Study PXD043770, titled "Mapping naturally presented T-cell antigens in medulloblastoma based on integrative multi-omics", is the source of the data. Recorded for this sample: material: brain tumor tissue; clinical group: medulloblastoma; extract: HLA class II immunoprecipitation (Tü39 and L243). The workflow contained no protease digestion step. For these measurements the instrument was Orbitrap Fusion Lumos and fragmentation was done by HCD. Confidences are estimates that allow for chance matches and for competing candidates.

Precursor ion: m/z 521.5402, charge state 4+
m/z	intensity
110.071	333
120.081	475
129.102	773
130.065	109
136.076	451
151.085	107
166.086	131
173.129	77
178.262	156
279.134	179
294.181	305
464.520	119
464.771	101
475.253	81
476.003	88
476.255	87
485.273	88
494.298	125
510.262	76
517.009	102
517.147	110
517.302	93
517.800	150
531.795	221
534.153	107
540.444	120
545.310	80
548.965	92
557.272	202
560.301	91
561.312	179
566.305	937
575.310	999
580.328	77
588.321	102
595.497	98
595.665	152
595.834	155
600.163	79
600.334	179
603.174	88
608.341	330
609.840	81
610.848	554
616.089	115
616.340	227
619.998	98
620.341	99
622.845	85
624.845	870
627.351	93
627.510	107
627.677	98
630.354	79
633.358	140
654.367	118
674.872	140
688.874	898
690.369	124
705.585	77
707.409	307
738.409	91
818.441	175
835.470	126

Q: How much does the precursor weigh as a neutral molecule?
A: The neutral mass is 2082.132 Da, from (m/z − 1.00728) × 4.

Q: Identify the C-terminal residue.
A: Residue: phenylalanine (F).

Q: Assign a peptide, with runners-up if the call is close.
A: KRGSYRGGSISVQVNSIKF
Estimated probability: 99%

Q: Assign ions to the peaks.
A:
Imm-F	120.081
Imm-Y	136.076
y1	166.086
y2	294.181
b9++	475.253
y4	494.298
b10++	531.795
b11-H2O++	566.305
b11++	575.310
y5	608.341
b12++	624.845
b13++	688.874
y6	707.409
b14++	738.409
y7-NH3	818.441
y7	835.470

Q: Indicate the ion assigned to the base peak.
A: The peak at m/z 575.310 is b11++: the first 11 residues (KRGSYRGGSIS), charge 2+.

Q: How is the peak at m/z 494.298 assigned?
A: The ion y4 accounts for m/z 494.298: the last 4 residues (SIKF), charge 1+.

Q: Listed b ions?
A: b9, b10, b11, b12, b13 and b14.